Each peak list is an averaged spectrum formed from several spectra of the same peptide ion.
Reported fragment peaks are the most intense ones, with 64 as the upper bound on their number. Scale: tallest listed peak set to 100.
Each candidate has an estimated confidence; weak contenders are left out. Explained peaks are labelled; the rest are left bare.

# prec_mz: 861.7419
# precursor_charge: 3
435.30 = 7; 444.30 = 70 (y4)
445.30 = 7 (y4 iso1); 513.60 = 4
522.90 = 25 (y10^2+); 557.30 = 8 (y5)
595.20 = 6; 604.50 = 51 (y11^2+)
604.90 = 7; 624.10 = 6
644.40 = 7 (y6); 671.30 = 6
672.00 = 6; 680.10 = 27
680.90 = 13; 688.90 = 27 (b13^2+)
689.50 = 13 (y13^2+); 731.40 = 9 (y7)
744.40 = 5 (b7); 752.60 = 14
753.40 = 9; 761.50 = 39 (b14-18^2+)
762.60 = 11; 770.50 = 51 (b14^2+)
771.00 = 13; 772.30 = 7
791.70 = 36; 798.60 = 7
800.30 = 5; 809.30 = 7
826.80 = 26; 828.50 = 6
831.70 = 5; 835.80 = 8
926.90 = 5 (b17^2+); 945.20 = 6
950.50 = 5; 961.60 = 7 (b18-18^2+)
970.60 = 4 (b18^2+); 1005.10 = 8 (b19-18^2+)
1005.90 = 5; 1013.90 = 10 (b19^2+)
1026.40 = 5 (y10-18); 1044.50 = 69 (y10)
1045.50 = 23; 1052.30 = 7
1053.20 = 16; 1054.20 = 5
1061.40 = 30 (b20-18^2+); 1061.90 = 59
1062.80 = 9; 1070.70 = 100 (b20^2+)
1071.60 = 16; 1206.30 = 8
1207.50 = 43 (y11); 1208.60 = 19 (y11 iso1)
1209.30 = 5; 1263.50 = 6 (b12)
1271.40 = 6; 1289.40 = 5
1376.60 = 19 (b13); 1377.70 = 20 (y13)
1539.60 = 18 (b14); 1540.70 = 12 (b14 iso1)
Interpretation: HVLSGSYSNNFGIYPTDSSLPGDR
Conf.: almost certain, 99%
Modifications: none | Residues the ladder does not order: H1-Y7, S8-F11, P15-D17, P21-R24

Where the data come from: Species of origin: Schizosaccharomyces pombe. The method of fragmentation was CID. The fragment scans are low resolution (about ±0.5 m/z).